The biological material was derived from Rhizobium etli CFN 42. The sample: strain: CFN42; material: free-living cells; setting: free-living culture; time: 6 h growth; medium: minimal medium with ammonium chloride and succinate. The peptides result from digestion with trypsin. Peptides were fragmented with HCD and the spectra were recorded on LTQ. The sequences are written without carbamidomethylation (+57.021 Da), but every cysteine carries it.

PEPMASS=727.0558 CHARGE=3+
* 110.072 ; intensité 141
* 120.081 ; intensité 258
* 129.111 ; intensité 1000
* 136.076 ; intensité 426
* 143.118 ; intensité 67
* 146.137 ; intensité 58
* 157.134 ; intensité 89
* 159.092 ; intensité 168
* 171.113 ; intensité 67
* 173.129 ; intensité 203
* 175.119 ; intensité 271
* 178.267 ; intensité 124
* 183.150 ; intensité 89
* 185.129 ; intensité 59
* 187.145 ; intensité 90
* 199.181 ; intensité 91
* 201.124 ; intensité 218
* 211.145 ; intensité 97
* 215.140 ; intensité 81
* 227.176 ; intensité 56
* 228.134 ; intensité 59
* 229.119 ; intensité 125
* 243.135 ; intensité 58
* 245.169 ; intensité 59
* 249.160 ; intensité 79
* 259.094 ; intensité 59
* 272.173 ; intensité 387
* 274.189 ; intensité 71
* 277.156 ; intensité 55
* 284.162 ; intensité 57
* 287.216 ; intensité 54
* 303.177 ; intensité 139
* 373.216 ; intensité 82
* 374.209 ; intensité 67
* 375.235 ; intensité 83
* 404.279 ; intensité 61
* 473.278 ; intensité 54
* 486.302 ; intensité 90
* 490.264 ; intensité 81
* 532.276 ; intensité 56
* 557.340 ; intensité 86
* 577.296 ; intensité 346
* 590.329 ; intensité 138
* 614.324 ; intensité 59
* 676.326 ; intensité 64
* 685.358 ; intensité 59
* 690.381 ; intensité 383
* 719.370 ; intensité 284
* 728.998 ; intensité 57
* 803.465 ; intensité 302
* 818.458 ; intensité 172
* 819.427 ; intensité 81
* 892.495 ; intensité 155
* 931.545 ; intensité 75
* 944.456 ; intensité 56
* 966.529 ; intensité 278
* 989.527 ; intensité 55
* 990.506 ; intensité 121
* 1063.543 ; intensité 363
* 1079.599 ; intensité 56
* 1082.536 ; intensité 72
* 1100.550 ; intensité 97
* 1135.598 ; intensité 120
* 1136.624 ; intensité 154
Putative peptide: TVTIEEVGDVGLYLLSDLSR (confidence 99%)
Precursor mass error: +1.6 ppm
Backbone bonds with an ion: 11 of 19
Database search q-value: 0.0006
Protein match: Enoyl-[acyl-carrier-protein] reductase [NADH] (fabI2, Q2KBN7)
Organism: Rhizobium etli
Observed mass: 2178.146 Da
Peak annotations: imm. Y (136.076) | a2 (173.129) | y1 (175.119) | b2 (201.124) | b3-H2O (284.162) | y3 (375.235) | y4 (490.264) | y5 (577.296) | y6 (690.381) | y7 (803.465) | b9 (944.456) | y8 (966.529) | b11-H2O (1082.536) | b11 (1100.550) | y10 (1136.624)